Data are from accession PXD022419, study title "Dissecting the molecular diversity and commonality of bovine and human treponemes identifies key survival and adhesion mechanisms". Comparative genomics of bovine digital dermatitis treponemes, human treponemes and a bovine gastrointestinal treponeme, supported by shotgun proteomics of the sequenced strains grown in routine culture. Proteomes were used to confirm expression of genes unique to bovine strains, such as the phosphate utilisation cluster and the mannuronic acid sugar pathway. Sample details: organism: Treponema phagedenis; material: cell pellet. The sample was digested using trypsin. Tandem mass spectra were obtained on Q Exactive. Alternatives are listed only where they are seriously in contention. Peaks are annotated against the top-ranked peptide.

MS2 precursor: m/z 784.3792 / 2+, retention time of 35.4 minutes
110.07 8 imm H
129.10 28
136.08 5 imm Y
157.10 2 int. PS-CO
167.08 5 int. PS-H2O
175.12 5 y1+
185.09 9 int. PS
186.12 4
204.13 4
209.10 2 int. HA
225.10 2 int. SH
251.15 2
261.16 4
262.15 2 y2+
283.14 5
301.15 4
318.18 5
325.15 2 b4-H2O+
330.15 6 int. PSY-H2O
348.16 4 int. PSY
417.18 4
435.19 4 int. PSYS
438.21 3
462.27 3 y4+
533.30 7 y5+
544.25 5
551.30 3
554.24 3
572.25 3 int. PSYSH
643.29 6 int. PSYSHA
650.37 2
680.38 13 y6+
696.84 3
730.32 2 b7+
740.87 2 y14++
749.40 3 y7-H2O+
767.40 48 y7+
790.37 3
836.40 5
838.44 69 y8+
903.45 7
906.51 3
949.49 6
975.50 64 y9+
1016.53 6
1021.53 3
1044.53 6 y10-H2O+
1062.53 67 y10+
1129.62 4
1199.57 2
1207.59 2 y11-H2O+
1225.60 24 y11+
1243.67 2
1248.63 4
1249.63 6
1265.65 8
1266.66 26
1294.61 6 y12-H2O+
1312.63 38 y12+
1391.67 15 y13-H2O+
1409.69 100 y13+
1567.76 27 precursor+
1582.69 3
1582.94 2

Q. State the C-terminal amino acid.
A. That is arginine (R).

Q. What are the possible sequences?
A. SAPSYSHASFASISR (0.99)
Apparently also in the isolation window: DGKPFDKEAFINGK, 2+, precursor 783.40. Ions: y2+ 204.13, b3+ 301.15, y3+ 318.18, y8+ 906.51, y9+ 1021.53, b11+ 1248.63, y11+ 1265.65